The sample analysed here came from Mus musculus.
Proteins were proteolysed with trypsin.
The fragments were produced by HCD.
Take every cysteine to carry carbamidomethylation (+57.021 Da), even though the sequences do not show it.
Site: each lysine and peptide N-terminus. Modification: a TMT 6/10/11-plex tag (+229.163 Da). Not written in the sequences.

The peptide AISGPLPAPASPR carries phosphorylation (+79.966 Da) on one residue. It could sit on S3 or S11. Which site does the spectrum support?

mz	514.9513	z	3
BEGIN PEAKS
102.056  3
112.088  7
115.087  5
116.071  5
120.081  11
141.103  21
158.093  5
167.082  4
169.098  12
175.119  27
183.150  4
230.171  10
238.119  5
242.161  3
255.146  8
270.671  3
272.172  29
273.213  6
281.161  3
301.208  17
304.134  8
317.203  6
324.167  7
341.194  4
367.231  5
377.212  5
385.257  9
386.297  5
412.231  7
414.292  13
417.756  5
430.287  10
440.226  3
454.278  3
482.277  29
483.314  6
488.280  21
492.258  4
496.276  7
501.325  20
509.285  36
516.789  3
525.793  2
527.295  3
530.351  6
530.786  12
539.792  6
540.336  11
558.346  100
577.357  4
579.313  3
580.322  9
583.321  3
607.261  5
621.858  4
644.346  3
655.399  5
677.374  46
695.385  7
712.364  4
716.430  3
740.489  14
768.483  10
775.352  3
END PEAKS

A modification at S11 accounts for b3 at 501.325, b4 at 558.346 and b6 at 768.483, whereas one at S3 does not. Localized to S11: AISGPLPAPAS[Phospho]PR.

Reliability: very high, 99%
Annotated peaks:
  112.088 imm R-NH3
  141.103 int PA-CO
  158.093 y1-NH3
  169.098 int PA
  175.119 y1
  230.171 intact tag
  255.146 y2-NH3
  272.172 y2
  273.213 a1
  301.208 b1
  304.134 y5 2+
  341.194 y3-H3PO4
  386.297 a2
  412.231 y4-H3PO4
  414.292 b2
  483.314 b3-H2O
  501.325 b3
  509.285 y5-H3PO4
  530.351 a4
  540.336 b4-H2O
  558.346 b4
  580.322 y6-H3PO4
  607.261 y5
  655.399 b5
  677.374 y7-H3PO4
  740.489 a6
  768.483 b6
  775.352 y7